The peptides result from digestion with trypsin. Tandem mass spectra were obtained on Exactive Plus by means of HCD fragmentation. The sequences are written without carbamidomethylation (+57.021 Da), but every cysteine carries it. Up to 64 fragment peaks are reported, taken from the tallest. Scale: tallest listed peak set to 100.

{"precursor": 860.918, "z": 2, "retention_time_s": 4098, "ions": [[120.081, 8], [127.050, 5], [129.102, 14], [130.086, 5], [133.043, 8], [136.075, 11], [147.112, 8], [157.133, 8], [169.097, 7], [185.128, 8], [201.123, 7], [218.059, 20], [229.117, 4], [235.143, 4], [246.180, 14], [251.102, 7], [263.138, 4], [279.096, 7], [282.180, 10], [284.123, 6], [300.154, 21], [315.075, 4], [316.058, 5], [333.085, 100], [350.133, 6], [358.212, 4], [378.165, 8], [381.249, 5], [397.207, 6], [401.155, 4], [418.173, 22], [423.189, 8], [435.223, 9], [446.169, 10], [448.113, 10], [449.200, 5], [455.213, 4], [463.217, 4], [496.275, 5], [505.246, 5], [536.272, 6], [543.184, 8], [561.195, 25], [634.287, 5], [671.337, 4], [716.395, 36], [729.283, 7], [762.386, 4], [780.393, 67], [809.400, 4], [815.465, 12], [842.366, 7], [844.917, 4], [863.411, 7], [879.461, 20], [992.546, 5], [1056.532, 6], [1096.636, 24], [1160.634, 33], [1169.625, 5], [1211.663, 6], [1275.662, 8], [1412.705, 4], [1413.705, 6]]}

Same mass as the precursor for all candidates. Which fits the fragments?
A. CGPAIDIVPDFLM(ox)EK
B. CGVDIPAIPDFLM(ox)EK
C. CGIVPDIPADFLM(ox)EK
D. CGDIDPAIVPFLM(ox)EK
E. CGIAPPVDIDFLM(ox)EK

Best fit: D
b and y ions matched: 4 for A, 4 for B, 4 for C, 14 for D and 4 for E.

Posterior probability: 0.99
Marked peaks: b3 at 333.085; y6 at 780.393; y6-CH4SO at 716.395; y10 at 1160.634; b5 at 561.195; y10-CH4SO at 1096.636; a4 at 418.173; y7 at 879.461; b2 at 218.059; y1-H2O at 129.102; y7-CH4SO at 815.465; internal PAI at 282.180; b4 at 446.169; y1 at 147.112; a1 at 133.043; internal AI-CO at 157.133; y11 at 1275.662; internal AI at 185.128; b5-H2O at 543.184; immonium F at 120.081; y3 at 423.189; b8 at 842.366; internal PA at 169.097; b7 at 729.283; internal DI-CO at 201.123; y11-CH4SO at 1211.663; internal DPA at 284.123; y4 at 536.272; internal IDPA at 397.207; internal PAIV at 381.249; internal PFLM(ox)E at 634.287; y8 at 992.546; internal PFLM(ox) at 505.246; y1-NH3 at 130.086; b3-H2O at 315.075; internal DI at 229.117; y6-H2O at 762.386; internal PFL at 358.212